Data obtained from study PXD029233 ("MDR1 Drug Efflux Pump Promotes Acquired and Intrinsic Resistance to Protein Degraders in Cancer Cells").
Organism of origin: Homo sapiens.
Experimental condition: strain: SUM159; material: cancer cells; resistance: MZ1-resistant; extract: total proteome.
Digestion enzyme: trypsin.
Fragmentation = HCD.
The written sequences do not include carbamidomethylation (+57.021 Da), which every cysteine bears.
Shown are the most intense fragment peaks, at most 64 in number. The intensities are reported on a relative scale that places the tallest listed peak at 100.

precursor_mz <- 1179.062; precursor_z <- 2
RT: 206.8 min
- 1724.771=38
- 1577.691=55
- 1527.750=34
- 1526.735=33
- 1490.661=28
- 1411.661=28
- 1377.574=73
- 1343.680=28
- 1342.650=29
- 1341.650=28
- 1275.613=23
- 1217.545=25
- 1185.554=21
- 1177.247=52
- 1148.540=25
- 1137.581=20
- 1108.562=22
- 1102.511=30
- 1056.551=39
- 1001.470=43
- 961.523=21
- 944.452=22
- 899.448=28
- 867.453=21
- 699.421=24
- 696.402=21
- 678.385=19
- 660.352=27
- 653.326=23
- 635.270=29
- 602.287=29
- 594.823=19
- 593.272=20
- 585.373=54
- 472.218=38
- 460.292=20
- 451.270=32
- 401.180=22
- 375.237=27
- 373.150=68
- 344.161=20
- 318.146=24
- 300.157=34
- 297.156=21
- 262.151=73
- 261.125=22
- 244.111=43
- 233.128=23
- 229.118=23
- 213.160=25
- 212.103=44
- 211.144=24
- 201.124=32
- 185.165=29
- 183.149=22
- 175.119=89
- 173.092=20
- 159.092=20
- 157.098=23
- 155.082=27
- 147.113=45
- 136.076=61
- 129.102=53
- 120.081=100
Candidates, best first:
#1 GWEVVESDLYAM[+15.9949]N[+0.9840]FNPIISR: probable, 85%
#2 GWEVVESDLYAM[+15.9949]NFN[+0.9840]PIISR: outside chance, 10%
Too few site-determining ions to place the modification firmly.
Monoisotopic mass: 2356.1045 Da | Intensity explained: 31% | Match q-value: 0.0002 | Source protein: NAD(P)H dehydrogenase [quinone] 1 (NQO1, P15559) | Residues: 34-53 | Species: Homo sapiens | Order taken from the database: G1-W2, V5-L9, Y10-A11, N13-F14, P16-I17
Marked peaks under the best match: 120.081 -> Imm-F, 136.076 -> Imm-Y, 159.092 -> Imm-W, 175.119 -> y1, 244.111 -> b2, 262.151 -> y2, 373.150 -> b3, 375.237 -> y3, 472.218 -> b4, 585.373 -> y5, 699.421 -> y6, 961.523 -> y8, 1108.562 -> y9, 1342.650 -> y11